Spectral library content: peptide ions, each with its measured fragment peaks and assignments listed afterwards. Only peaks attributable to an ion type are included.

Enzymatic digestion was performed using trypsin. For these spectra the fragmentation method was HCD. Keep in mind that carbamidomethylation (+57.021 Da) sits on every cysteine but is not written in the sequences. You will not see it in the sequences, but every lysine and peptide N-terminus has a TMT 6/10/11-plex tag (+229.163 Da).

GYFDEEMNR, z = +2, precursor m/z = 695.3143
712.344 <100> = b4,
678.282 <68> = y5,
175.118 <66> = y1,
841.386 <56> = b5,
970.428 <54> = b6,
230.169 <52> = cleaved tag,
450.252 <31> = b2,
420.200 <28> = y3,
549.241 <27> = y4,
942.432 <26> = a6,
597.319 <23> = b3,
272.134 <23> = y2-17,
287.190 <23> = b1,
422.258 <23> = a2,
813.392 <18> = a5,
158.091 <17> = y1-17,
136.075 <16> = immonium Y,
120.080 <15> = immonium F,
112.086 <13> = immonium R-17,
940.374 <12> = y7,
793.309 <10> = y6,
259.195 <9> = a1,
403.174 <9> = y3-17,
245.075 <9> = int(DE),
1103.439 <8> = y8,
569.325 <8> = a3,
374.117 <7> = int(DEE),
660.271 <7> = y5-18,
289.160 <7> = y2,
259.091 <7> = int(EE),
1101.466 <6> = b7,
426.163 <6> = int(YFD),
263.101 <5> = int(FD),
686.800 <5> = precursor-17^2,
1073.473 <5> = a7,
776.281 <5> = y6-17,
392.141 <4> = int(FDE),
246.089 <4> = int(MN),
661.255 <4> = y5-17,
952.415 <3> = b6-18
Chance of being right: 0.99